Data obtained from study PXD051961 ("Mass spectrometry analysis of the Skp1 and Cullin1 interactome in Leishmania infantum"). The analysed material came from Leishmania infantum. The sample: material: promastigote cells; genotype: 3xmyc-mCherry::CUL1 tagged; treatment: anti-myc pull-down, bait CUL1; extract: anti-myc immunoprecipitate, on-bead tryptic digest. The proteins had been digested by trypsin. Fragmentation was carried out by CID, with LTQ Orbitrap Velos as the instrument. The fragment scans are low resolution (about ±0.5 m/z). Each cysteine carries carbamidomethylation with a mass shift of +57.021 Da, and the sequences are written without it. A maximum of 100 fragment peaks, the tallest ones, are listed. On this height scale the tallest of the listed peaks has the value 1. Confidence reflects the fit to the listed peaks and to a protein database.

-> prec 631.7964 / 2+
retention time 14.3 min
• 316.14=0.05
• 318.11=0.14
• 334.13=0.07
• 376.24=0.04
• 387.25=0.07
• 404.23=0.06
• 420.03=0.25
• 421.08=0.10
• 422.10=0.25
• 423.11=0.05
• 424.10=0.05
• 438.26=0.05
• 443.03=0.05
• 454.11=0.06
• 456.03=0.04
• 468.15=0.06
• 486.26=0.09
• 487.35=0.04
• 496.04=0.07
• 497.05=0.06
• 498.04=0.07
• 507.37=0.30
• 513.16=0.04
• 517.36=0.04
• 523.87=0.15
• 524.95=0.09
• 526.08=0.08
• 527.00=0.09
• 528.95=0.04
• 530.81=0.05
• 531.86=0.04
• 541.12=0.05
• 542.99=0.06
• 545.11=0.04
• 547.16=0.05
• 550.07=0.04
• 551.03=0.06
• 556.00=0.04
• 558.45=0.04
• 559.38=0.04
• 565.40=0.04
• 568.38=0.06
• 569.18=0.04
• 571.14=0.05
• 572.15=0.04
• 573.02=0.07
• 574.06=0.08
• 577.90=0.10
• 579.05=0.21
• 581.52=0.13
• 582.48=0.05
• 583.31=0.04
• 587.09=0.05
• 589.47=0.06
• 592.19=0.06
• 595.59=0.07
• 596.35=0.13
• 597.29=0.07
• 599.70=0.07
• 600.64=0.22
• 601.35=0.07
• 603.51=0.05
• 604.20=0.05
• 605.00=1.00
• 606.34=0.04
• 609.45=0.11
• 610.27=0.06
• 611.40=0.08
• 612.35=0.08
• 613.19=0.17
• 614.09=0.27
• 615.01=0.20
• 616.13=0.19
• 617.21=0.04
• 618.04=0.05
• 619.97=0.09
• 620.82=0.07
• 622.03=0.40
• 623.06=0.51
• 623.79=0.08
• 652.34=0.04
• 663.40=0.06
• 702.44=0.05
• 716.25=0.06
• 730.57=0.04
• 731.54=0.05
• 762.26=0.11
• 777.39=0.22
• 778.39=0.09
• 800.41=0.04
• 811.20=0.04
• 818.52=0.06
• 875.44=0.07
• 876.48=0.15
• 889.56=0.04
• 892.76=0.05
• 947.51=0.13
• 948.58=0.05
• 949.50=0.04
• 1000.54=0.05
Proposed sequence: TDVAVDDGDSIR (confidence 99%)
Chemical formula: C50H83N15O23
Matched intensity: 18%
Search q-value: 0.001
Protein match: Probable 26S proteasome regulatory subunit rpn-6.2 (LINF_020008700, A0A6L0WHS0)
Protein positions: 38-49
Species: Leishmania infantum
Matched peaks:
316.14	b3
387.25	b4
486.26	b5
487.35	b5 isotope
523.87	y10++
581.52	y11++
601.35	b6
623.06	precursor-H2O++
777.39	y7
778.39	y7 isotope
876.48	y8
947.51	y9
948.58	y9 isotope